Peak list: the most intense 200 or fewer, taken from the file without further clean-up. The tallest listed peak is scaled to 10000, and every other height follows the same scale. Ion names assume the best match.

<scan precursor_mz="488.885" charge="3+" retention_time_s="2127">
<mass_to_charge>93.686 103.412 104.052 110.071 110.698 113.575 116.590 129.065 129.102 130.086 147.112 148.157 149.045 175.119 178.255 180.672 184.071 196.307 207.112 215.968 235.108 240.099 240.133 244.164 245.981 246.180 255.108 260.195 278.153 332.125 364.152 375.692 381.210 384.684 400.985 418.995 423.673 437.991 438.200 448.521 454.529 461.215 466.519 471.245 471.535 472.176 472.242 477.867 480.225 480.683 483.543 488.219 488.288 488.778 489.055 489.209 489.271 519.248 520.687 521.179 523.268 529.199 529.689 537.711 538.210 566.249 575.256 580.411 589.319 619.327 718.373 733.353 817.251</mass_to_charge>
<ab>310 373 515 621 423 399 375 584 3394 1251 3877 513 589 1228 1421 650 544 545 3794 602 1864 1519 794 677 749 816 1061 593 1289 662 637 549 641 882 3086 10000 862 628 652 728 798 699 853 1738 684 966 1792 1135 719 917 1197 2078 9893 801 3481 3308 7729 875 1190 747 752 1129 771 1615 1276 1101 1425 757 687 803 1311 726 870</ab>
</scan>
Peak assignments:
mz,ion
147.112,y1+ +K
278.153,y2+ +M
619.327,y5+ +NNL
733.353,y6+ +N
184.071,b3++ +NDH
423.673,b7++
480.683,b8++ +N
537.711,b9++ +N
129.102,y1-H2O+
130.086,y1-NH3+
472.176,b8-NH3++
529.199,b9-NH3++
104.052,imm(M)
110.071,imm(H)
538.210,b9++ 13C
Best candidate: NDHHNNNNNLMK (secure, 99%)
Modifications: none
Molecular formula: C57H89N23O21S
Measured neutral mass: 1463.633 Da

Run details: The sample: organism: Saccharomyces cerevisiae. Cleaved with trypsin. Which fragmentation method? HCD.